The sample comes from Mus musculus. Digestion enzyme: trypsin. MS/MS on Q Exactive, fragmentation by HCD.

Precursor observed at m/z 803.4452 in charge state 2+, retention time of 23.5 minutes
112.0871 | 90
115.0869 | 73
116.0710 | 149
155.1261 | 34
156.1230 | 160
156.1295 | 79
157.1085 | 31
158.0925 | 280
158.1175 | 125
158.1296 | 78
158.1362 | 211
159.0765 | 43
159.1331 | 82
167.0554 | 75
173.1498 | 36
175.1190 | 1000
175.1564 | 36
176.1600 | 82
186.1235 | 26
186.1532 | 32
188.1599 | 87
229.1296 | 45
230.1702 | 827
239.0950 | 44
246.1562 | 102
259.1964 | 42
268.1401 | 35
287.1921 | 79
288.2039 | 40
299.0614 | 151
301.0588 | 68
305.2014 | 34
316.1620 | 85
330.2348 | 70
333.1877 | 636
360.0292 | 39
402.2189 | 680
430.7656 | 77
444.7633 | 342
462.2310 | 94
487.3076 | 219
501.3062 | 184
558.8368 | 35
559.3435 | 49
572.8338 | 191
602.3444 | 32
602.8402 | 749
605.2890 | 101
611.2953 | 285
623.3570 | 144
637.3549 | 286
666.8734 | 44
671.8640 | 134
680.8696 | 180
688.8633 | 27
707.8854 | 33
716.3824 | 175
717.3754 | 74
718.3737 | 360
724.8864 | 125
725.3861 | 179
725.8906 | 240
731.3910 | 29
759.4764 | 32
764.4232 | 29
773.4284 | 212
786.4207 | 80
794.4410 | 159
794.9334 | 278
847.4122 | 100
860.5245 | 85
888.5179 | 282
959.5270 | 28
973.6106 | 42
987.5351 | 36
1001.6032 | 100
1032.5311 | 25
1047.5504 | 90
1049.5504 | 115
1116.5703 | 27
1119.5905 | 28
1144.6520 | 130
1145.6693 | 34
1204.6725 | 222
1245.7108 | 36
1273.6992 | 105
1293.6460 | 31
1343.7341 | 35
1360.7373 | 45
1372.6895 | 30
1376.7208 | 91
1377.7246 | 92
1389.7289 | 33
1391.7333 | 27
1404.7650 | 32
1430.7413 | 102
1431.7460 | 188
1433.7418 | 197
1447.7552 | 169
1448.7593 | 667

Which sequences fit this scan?
(tmt)-GDK(tmt)EIE(me)ESAR
Estimated probability: 90%
Competing matches: none

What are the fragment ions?
- Imm-R-NH3, 112.0871
- y1-H2O, 157.1085
- y1-NH3, 158.0925
- int. SA, 159.0765
- y1, 175.1190
- y2-NH3, 229.1296
- whole tag, 230.1702
- y2, 246.1562
- a1, 259.1964
- b1, 287.1921
- y3-NH3, 316.1620
- y3, 333.1877
- b2, 402.2189
- y4, 462.2310
- int. K(tmt)E, 487.3076
- b5(2+), 501.3062
- b6(2+), 572.8338
- y8(2+), 602.8402
- y5, 605.2890
- b7(2+), 637.3549
- b8-H2O(2+), 671.8640
- b8(2+), 680.8696
- y6, 718.3737
- b3, 759.4764
- parent-H2O(2+), 794.4410
- parent-NH3(2+), 794.9334
- y7, 847.4122
- a4, 860.5245
- b4, 888.5179
- a5, 973.6106
- b5, 1001.6032
- b6, 1144.6520
- y8, 1204.6725
- a7, 1245.7108
- b7, 1273.6992
- b8, 1360.7373

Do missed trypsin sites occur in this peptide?
Cleavage was missed after K3, for a total of 1.